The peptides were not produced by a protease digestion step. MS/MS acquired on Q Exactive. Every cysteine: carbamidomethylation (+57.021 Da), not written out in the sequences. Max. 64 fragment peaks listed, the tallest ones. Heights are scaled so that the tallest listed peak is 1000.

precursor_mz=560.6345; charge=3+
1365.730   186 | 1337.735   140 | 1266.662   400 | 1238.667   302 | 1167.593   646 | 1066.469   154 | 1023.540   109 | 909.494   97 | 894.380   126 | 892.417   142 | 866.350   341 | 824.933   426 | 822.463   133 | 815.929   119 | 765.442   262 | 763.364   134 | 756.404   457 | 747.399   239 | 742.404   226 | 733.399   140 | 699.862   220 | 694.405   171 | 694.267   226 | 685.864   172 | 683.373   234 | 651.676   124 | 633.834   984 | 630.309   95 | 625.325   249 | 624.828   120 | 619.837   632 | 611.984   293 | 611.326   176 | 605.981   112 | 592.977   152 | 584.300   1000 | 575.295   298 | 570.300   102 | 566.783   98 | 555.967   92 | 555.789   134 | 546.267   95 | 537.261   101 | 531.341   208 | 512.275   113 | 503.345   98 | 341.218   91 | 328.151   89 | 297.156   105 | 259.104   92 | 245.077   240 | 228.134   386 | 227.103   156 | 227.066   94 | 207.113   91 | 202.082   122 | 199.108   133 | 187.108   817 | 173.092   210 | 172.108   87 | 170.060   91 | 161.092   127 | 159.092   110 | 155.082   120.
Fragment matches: y2 +AP = 187.11 | b4 = 531.34 | b5 +Y = 694.41 | b6 +A = 765.44 | b7 +G = 822.46 | b8 +S = 909.49 | b9 +N = 1023.54 | b9²⁺ = 512.28 | b10²⁺ +S = 555.79 | b11 +G = 1167.59 | b11²⁺ = 584.30 | b12 +V = 1266.66 | b12²⁺ = 633.83 | b13 +V = 1365.73 | b13²⁺ = 683.37 | b14²⁺ +Q = 747.40 | y3-H2O = 297.16 | b11-H2O²⁺ = 575.30 | b12-H2O²⁺ = 624.83 | b12-NH3²⁺ = 625.33 | a4 = 503.35 | a12 = 1238.67 | a13 = 1337.74 | internal SN = 202.08 | internal VQ = 228.13 | internal GSN = 259.10
Peptide call: RKFVYAGSNSGVVQAP
Estimated probability: 0.99
Elemental formula: C75H118N22O22; Monoisotopic mass: 1678.8791 Da; Share of listed intensity explained: 54%; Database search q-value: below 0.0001; From protein: Semaphorin-4D (Sema4d, O09126); Location: 484-499; Species: Mus musculus; Precursor neutral mass: 1678.882 Da